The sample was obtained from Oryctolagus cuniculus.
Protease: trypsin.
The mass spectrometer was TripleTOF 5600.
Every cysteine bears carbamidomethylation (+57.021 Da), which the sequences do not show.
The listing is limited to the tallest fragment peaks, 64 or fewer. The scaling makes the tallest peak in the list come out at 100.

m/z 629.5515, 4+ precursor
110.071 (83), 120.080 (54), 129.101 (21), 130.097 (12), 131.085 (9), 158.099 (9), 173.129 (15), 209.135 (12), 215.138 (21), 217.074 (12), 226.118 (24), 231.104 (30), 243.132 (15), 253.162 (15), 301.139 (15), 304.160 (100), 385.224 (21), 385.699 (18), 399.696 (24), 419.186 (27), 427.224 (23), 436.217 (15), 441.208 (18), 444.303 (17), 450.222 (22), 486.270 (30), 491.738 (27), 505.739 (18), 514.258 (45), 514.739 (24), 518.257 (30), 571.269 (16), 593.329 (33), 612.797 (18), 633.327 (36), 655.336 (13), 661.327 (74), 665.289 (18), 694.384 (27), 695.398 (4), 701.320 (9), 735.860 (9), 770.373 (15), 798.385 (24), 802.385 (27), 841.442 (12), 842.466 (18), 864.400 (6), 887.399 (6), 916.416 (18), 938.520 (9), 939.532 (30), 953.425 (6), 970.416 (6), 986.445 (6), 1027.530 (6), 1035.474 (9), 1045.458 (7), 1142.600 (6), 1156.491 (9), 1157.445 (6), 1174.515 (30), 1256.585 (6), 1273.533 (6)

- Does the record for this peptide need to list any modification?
  No, none to report.

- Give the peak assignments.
  110.07 = imm(H), 120.08 = imm(F), 215.14 = internal LT, 243.13 = internal EL, 253.16 = b2-NH3, 304.16 = y2, 385.22 = b3, 399.70 = b6 2+, 419.19 = y3, 441.21 = b7-H2O 2+, 450.22 = b7 2+, 505.74 = b8-H2O 2+, 514.26 = b4, 514.74 = b8 2+, 518.26 = y4, 612.80 = b10-H2O 2+, 633.33 = a5, 661.33 = b5, 735.86 = b12 2+, 798.39 = b6, 802.39 = y6, 916.42 = y7, 1045.46 = y8, 1156.49 = y9-H2O, 1174.52 = y9

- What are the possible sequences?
  LRDEFHTELTVEENFHVDER
P(correct): 0.99
Alternatives: none close

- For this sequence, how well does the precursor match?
  Calculated m/z 629.5517 implies an error of -0.3 ppm.

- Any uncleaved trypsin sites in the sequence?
  It contains 1, located after R2.

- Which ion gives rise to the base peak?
  The ion y2 accounts for m/z 304.160: the last 2 residues (ER), charge 1+.

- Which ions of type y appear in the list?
  y2, y3, y4, y6, y7, y8 and y9.